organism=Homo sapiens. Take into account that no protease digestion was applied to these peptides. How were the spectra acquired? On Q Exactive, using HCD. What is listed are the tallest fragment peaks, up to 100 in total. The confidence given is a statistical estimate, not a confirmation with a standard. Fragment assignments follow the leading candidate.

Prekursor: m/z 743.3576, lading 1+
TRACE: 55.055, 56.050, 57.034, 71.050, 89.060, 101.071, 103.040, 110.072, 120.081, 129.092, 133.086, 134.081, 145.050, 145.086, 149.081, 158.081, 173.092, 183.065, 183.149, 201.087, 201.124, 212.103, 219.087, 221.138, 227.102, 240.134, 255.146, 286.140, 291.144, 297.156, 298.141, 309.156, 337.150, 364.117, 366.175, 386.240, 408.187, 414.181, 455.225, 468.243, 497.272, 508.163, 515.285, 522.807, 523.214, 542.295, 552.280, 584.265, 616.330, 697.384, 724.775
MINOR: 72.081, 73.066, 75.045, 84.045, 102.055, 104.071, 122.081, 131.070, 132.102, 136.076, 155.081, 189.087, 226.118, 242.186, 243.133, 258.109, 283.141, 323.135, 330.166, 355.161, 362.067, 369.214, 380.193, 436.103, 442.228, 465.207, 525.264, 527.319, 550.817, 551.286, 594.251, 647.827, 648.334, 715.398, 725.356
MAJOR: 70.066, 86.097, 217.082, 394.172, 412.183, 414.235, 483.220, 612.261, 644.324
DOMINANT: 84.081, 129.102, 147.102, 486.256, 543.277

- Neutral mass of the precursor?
  It comes to 742.350 Da, via (m/z − 1.00728) × 1.

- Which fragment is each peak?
  132.10 y1 +L, 486.26 y5, 543.28 y6 +G, 201.09 b2 +AE, 258.11 b3 +G, 355.16 b4 +P, 412.18 b5 +G, 483.22 b6 +A, 612.26 b7 +E, 243.13 y2-H2O, 468.24 y5-H2O, 525.26 y6-H2O, 337.15 b4-H2O, 394.17 b5-H2O, 465.21 b6-H2O, 594.25 b7-H2O, 173.09 a2, 455.23 a6, 584.27 a7, 212.10 GPG internal, 226.12 PGA internal, 283.14 GPGA internal, 70.07 Imm-P, 84.05 Imm-E-H2O, 86.10 Imm-L/I, 102.06 Imm-E

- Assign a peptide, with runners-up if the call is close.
  AEGPGAEL, 0.99

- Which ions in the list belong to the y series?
  y1, y5 and y6.